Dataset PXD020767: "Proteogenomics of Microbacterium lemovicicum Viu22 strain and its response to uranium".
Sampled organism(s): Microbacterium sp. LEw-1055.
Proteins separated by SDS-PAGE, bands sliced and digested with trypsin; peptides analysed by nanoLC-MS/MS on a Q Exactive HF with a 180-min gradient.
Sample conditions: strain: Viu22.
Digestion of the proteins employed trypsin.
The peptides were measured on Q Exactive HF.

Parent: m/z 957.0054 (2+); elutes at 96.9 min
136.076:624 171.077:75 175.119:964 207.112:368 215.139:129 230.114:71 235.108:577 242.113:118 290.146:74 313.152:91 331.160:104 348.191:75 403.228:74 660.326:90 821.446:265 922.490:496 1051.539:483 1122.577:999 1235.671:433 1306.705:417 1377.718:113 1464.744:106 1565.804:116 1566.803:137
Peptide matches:
1) AYITSAALAETGYVVLDR | 99%
Modifications: none
Formula: C86H137N21O28
Monoisotopic mass: 1911.9942 Da
Precursor error: +1.1 ppm
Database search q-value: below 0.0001
Labelled peaks: 175.12 (y1), 290.15 (y2), 403.23 (y3), 821.45 (y7), 922.49 (y8), 1051.54 (y9), 1122.58 (y10), 1235.67 (y11), 1306.71 (y12), 1377.72 (y13), 1464.74 (y14), 1565.80 (y15), 235.11 (b2), 348.19 (b3), 660.33 (b7-H2O), 207.11 (a2), 215.14 (internal IT), 230.11 (internal SAA), 331.16 (internal TSAA), 136.08 (immonium Y), 1566.80 (y15 isotope)